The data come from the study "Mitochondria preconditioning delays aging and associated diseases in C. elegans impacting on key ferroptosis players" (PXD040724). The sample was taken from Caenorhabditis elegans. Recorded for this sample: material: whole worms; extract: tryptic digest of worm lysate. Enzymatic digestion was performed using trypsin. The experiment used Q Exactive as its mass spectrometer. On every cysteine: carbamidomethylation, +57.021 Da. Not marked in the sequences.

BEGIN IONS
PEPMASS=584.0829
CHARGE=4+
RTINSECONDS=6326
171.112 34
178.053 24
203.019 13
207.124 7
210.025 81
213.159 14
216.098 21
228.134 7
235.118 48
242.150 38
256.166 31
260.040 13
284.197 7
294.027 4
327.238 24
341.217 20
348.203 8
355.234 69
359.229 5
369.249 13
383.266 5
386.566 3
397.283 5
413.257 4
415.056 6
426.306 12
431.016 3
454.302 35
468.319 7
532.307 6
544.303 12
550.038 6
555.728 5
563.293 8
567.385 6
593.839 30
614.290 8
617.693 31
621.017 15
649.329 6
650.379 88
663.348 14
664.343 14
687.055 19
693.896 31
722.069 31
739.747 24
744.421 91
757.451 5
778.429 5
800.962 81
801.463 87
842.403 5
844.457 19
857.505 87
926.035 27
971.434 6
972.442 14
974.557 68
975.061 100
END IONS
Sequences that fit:
- VASQPHLITSLVSRPALGSFPR: almost certain, 99%
Calculated monoisotopic mass: 2332.3015 Da
Precursor mass error: +0.4 ppm
Matched intensity: 60%
Cleavages seen: 11 of 21
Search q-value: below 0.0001
Taxon: Caenorhabditis elegans
Measured neutral mass: 2332.302 Da
Residues the ladder does not order: V1-A2, S3-Q4, S13-L17, G18-R22
Peak labels:
563.293  y5
544.303  y10^2
593.839  y11^2
650.379  y12^2
693.896  y13^2
744.421  y14^2
800.962  y15^2
857.505  y16^2
926.035  y17^2
617.693  y17^3
974.557  y18^2
171.112  b2
207.124  int. PH-28
213.159  int. LV
216.098  int. SQ
235.118  int. PH
242.150  int. ALG
348.203  int. PHL
801.463  y15^2 M+1
975.061  y18^2 M+1